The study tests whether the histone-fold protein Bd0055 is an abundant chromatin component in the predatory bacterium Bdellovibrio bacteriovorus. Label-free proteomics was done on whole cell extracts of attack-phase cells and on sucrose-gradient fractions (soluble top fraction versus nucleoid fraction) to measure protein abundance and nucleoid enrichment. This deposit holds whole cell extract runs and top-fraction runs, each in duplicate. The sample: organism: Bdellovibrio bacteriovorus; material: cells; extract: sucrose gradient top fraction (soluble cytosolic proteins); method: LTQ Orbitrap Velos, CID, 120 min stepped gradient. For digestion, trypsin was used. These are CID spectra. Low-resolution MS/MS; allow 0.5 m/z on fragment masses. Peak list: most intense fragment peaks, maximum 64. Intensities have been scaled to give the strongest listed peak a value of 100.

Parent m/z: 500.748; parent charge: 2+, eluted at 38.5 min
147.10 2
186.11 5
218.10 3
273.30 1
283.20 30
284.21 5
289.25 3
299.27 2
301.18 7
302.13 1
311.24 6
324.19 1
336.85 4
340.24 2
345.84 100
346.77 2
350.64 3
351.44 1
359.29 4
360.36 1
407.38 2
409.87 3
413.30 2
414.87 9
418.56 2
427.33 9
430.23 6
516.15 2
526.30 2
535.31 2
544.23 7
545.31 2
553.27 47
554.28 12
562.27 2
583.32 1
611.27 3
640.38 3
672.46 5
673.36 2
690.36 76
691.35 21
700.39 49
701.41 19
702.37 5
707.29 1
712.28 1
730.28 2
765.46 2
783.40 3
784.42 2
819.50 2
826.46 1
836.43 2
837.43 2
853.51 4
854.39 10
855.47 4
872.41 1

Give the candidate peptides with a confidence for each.
FYHYTAAK - 0.99

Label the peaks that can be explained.
218.10 y2+
289.25 y3+
553.27 y5+
690.36 y6+
345.84 y6++
853.51 y7+
427.33 y7++
311.24 b2+
611.27 b4+
783.40 b6+
854.39 b7+
672.46 y6-H2O+
430.23 b3-H2O+
765.46 b6-H2O+
283.20 a2+
554.28 y5+ M+1
691.35 y6+ M+1
784.42 b6+ M+1
855.47 b7+ M+1